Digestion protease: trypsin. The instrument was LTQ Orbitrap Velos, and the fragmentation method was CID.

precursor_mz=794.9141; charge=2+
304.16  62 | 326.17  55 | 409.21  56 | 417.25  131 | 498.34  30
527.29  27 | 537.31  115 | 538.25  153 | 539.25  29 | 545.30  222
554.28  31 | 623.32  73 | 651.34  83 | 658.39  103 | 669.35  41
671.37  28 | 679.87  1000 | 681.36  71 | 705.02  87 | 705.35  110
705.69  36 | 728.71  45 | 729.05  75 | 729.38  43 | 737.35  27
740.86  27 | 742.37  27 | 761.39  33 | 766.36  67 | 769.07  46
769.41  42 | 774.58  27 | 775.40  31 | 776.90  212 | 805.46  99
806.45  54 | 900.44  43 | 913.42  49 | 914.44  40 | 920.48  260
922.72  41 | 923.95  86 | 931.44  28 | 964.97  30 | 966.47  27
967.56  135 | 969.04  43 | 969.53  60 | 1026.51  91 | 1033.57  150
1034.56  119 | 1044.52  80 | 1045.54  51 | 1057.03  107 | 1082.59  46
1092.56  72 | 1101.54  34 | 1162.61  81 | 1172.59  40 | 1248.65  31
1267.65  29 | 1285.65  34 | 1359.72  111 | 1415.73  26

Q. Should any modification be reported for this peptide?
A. Yes. Modification list: deamidation on Q1.

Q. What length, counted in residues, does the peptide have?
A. It contains 13 residues.

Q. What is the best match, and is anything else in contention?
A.
#1 Q[+0.9840]TPVELDFLQIER (confidence 99%)

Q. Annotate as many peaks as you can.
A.
ion	m/z
y2	304.16
int. PVE	326.17
b4-18	409.21
y3	417.25
y4-18	527.29
b5-18	538.25
y4	545.30
int. PVELD	554.28
b6-18	651.34
y5	658.39
b6	669.35
y11^2	679.87
b7-18	766.36
y6	805.46
b8-18	913.42
y7	920.48
b8	931.44
b9-18	1026.51
y8	1033.57
b9	1044.52
y9	1162.61
b10	1172.59
b11-18	1267.65

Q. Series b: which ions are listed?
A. b6, b8, b9 and b10.

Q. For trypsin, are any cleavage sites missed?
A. Count: 0.

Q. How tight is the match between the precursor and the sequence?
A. The theoretical m/z is 794.9145, which gives an error of -0.5 ppm.

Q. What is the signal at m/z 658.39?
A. The annotation at m/z 658.39 is y5, which stands for the last 5 residues (LQIER), charge 1+.